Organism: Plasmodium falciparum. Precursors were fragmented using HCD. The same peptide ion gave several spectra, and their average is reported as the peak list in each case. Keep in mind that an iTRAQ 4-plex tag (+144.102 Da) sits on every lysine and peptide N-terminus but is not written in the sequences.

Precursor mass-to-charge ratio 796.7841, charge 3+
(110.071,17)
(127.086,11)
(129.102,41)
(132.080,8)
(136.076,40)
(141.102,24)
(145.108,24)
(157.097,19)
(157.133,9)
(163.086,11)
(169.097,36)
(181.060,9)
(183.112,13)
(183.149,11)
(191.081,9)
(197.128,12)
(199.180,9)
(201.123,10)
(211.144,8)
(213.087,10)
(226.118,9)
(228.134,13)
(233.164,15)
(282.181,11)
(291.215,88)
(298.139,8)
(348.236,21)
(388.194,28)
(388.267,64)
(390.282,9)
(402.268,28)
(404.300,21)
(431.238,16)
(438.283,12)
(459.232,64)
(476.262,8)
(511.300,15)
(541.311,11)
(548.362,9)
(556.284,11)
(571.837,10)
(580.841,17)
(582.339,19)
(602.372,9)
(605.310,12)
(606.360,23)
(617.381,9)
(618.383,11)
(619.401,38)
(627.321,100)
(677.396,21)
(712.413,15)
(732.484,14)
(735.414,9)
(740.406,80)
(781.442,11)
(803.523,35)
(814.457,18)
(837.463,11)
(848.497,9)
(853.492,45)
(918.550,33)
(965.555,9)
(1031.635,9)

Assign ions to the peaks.
y3 +TKR = 548.36 | y4 +A = 619.40 | y5 +I = 732.48 | y6 +A = 803.52 | y6++ = 402.27 | y7 +D = 918.55 | y8 +I = 1031.64 | y9++ +E = 580.84 | y16++ = 965.56 | b2 +EN = 388.19 | b3 +A = 459.23 | b4 +P = 556.28 | b5 +A = 627.32 | b6 +I = 740.41 | b7 +I = 853.49 | y4-NH3 = 602.37 | y9-H2O++ = 571.84 | a3 = 431.24 | a6 = 712.41 | AP-CO internal = 141.10 | AP internal = 169.10 | PAI internal = 282.18 | whole tag = 145.11

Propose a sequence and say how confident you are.
ENAPAIIFIDEIDAIATKR (99%)